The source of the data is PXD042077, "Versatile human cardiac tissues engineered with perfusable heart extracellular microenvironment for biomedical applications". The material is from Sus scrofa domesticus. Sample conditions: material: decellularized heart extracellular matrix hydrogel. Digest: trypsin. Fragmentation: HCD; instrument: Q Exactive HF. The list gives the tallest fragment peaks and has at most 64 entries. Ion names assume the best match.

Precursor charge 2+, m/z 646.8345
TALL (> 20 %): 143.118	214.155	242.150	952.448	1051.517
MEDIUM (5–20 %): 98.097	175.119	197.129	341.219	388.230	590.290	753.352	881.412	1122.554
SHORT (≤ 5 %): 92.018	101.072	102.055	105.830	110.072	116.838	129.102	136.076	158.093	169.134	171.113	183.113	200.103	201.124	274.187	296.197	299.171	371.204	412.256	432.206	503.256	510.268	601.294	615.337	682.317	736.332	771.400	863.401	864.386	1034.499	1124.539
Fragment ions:
- y1 +R, 175.119
- y2 +V, 274.187
- y3 +N, 388.230
- y4 +D, 503.256
- y5 +S, 590.290
- y6 +Y, 753.352
- y7 +Q, 881.412
- y8 +A, 952.448
- y9 +V, 1051.517
- y10 +A, 1122.554
- b1 +[Carbamidomethyl]-I, 171.113
- b2 +A, 242.150
- b3 +V, 341.219
- b4 +A, 412.256
- y1-17, 158.093
- y3-17, 371.204
- y6-17, 736.332
- y7-18, 863.401
- y7-17, 864.386
- y7-18^2+, 432.206
- y9-17, 1034.499
- a1, 143.118
- a2, 214.155
- AQ internal, 200.103
- VAQ internal, 299.171
- imm. Q, 101.072
- imm. Y, 136.076
First choice: [Carbamidomethyl]-IAVAQYSDNVR - high
Modifications: carbamidomethylation on the N-terminus
Chemical formula: C55H89N17O19
Share of listed intensity explained: 91%
Bond coverage: 10 of 10
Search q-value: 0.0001
Order not fixed by the main ion series: none